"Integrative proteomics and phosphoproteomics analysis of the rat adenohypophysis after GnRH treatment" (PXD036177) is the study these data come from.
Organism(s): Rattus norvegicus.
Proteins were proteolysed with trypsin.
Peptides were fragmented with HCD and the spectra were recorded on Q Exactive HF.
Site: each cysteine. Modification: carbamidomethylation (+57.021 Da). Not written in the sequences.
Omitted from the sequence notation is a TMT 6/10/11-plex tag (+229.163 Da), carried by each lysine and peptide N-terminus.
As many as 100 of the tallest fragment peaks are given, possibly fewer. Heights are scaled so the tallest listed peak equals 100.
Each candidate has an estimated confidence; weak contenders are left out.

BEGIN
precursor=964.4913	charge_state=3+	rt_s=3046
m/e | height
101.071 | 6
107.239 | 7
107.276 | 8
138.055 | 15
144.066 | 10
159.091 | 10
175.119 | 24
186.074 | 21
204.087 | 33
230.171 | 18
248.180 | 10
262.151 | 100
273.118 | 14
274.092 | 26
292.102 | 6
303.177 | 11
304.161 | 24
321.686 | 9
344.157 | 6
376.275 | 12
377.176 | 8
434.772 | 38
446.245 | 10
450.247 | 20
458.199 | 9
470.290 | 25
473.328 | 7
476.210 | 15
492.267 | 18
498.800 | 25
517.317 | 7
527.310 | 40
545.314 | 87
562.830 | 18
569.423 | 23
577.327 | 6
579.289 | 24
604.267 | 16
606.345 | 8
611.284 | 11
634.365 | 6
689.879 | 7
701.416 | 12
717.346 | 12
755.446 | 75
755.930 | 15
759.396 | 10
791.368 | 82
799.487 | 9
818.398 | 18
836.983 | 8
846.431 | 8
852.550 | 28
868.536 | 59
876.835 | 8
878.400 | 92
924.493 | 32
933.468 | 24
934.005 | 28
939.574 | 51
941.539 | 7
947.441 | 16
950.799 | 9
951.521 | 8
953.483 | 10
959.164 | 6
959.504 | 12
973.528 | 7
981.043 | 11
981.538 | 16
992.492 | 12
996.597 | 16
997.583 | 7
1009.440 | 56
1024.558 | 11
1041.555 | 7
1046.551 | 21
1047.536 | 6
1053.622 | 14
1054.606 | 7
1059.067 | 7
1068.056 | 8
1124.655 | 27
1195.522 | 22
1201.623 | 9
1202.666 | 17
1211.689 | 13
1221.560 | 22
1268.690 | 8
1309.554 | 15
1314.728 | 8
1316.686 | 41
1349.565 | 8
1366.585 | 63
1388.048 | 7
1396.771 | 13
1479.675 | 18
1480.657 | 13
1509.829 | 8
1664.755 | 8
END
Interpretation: DTVPLLAGGASGQLGNW(+15.99)MSPDEFQR, 75%; alternatively DTVPLLAGGASGQLGNWM(+15.99)SPDEFQR, 15%
Observed mass: 2890.452 Da
Explained peaks, taking the likeliest candidate:
m/z 175.119: y1
m/z 303.177: y2
m/z 450.247: y3
m/z 579.289: y4
m/z 791.368: y6
m/z 878.400: y7
m/z 1009.440: y8
m/z 446.245: b2
m/z 545.314: b3
m/z 755.446: b5
m/z 868.536: b6
m/z 939.574: b7
m/z 996.597: b8
m/z 1053.622: b9
m/z 1124.655: b10
m/z 1211.689: b11
m/z 1396.771: b13
m/z 527.310: b3-H2O
m/z 517.317: a3
m/z 273.118: internal SGQ
m/z 344.157: internal ASGQ
m/z 101.071: Q immonium
m/z 159.091: W immonium
m/z 230.171: whole tag